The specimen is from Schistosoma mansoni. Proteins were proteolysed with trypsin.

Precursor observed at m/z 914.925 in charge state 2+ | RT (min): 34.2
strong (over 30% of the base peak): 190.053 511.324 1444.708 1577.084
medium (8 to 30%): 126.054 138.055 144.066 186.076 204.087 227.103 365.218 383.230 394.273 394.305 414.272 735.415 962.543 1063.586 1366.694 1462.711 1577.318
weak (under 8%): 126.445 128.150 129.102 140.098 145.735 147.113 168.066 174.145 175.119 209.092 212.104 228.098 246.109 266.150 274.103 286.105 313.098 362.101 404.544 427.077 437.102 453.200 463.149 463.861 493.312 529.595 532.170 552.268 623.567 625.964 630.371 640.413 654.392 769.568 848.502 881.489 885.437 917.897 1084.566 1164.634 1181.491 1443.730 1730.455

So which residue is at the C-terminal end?
Lysine, written K.

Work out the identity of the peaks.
{"y1-H2O": 129.102, "y1": 147.113, "b1": 190.053, "internal GTS-H2O": 228.098, "internal GTS": 246.109, "internal PPA": 266.150, "internal DGT": 274.103, "b3": 362.101, "internal PPAV": 365.218, "y4": 414.272, "b4": 463.149, "y5": 511.324, "b5-H2O": 532.170, "y7": 735.415, "y8": 848.502, "y9": 962.543, "y10": 1063.586, "y11": 1164.634, "y13": 1366.694}

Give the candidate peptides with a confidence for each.
(ac)-M(ox)DGTSDTTNISHPPAVK
Probability correct: 0.99
Lower-ranked matches: none found